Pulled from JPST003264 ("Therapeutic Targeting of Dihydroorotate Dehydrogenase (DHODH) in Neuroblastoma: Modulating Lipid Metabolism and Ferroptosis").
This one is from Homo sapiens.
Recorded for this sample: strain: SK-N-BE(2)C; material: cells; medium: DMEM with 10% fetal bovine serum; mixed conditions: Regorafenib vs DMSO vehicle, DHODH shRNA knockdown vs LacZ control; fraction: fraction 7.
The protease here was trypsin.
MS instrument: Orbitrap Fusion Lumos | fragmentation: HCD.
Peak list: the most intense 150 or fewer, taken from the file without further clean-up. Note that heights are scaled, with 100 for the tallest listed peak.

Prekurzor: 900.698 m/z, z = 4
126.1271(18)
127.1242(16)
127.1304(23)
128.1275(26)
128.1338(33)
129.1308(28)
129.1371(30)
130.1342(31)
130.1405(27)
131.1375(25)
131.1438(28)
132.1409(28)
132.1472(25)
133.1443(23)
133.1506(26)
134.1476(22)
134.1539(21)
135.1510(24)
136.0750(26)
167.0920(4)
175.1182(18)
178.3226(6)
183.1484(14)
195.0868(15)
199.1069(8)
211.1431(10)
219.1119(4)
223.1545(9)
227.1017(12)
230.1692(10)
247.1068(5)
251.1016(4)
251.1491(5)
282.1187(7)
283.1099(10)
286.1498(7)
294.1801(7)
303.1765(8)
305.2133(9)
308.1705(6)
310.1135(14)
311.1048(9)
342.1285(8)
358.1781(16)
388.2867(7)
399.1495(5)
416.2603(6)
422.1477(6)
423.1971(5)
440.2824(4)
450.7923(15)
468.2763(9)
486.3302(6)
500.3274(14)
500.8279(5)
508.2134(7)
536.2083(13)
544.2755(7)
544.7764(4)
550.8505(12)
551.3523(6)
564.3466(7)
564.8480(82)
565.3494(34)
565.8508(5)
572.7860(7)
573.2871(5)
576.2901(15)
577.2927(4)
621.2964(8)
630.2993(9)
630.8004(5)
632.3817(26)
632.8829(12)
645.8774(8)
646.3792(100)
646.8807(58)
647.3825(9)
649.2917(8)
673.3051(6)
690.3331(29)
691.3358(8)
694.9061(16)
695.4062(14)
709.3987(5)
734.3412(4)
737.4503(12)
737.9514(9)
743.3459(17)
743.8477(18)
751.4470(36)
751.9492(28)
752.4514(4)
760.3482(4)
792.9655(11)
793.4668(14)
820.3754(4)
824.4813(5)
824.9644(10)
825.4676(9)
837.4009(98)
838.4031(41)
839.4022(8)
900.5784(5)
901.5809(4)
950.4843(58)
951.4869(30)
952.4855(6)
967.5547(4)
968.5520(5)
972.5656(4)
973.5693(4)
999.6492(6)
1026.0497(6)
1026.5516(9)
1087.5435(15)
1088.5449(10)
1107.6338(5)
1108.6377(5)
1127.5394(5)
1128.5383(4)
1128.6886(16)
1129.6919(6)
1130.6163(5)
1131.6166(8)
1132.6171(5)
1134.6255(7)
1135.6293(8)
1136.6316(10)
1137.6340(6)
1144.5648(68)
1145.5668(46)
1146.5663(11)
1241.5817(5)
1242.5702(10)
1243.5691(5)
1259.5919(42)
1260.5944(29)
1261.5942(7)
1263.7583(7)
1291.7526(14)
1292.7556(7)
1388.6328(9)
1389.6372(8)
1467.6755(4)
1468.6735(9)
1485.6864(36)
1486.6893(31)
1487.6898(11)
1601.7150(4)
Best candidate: (tmtpro)-YK(tmtpro)VEYPIM(ox)YSTDPEN(deam)GHIFNC(cam)IQR (very high)
Monoisotopic mass: 3598.7722 Da | Share of listed intensity explained: 86% | Protein: Glutathione S-transferase 3, mitochondrial (MGST3, O14880) | Residues: 36-59 | Protein's organism: Homo sapiens | Observed mass: 3598.763 Da | Order not fixed by the main ion series: Y9-D12
Annotation: 126.1271 reporter; 127.1242 reporter; 127.1304 reporter; 128.1275 reporter; 128.1338 reporter; 129.1308 reporter; 129.1371 reporter; 130.1342 reporter; 130.1405 reporter; 131.1375 reporter; 131.1438 reporter; 132.1409 reporter; 132.1472 reporter; 133.1443 reporter; 133.1506 reporter; 134.1476 reporter; 134.1539 reporter; 135.1510 reporter; 136.0750 imm(Y); 167.0920 internal GH-CO; 175.1182 y1; 183.1484 internal PI-CO; 195.0868 internal GH; 199.1069 internal PE-CO; 211.1431 internal PI; 223.1545 internal HI-CO; 227.1017 internal PE; 251.1016 internal YS; 251.1491 internal HI; 283.1099 internal M(ox)Y-CO; 286.1498 y2-NH3; 303.1765 y2; 305.2133 intact tag; 308.1705 internal GHI; 310.1135 internal N(deam)GH; 311.1048 internal M(ox)Y; 342.1285 internal DPE; 358.1781 internal PIM(ox); 399.1495 internal PEN(deam)G; 416.2603 y3; 422.1477 internal FNC(cam); 423.1971 internal N(deam)GHI; 440.2824 a1; 450.7923 b2(2+); 468.2763 b1; 500.3274 b3(2+); 500.8279 b3(2+) M+1; 536.2083 internal PEN(deam)GH; 544.2755 y8(2+); 544.7764 y8(2+) M+1; 564.8480 b4(2+); 565.3494 b4(2+) M+1; 565.8508 b4(2+) M+2; 572.7860 y9(2+); 573.2871 y9(2+) M+1; 576.2901 y4; 577.2927 y4 M+1; 630.2993 y10(2+); 630.8004 y10(2+) M+1; 646.3792 b5(2+); 646.8807 b5(2+) M+1; 647.3825 b5(2+) M+2; 649.2917 internal PEN(deam)GHI; 673.3051 y5-NH3; 690.3331 y5; 691.3358 y5 M+1; 694.9061 b6(2+); 695.4062 b6(2+) M+1; 734.3412 y12-H2O(2+); 743.3459 y12(2+); 743.8477 y12(2+) M+1; 751.4470 b7(2+); 751.9492 b7(2+) M+1; 752.4514 b7(2+) M+2; 820.3754 y6-NH3; 824.4813 internal K(tmtpro)VEY; 824.9644 b8(2+); 825.4676 b8(2+) M+1; 837.4009 y6; 838.4031 y6 M+1; 839.4022 y6 M+2; 950.4843 y7; 951.4869 y7 M+1; 952.4855 y7 M+2; 999.6492 b3; 1087.5435 y8; 1088.5449 y8 M+1; 1127.5394 y9-NH3; 1128.5383 y9-NH3 M+1; 1128.6886 b4; 1129.6919 b4 M+1; 1144.5648 y9; 1145.5668 y9 M+1; 1146.5663 y9 M+2; 1242.5702 y10-NH3; 1243.5691 y10-NH3 M+1; 1259.5919 y10; 1260.5944 y10 M+1; 1261.5942 y10 M+2; 1263.7583 a5; 1291.7526 b5; 1292.7556 b5 M+1; 1388.6328 y11; 1389.6372 y11 M+1; 1467.6755 y12-H2O; 1485.6864 y12; 1486.6893 y12 M+1; 1487.6898 y12 M+2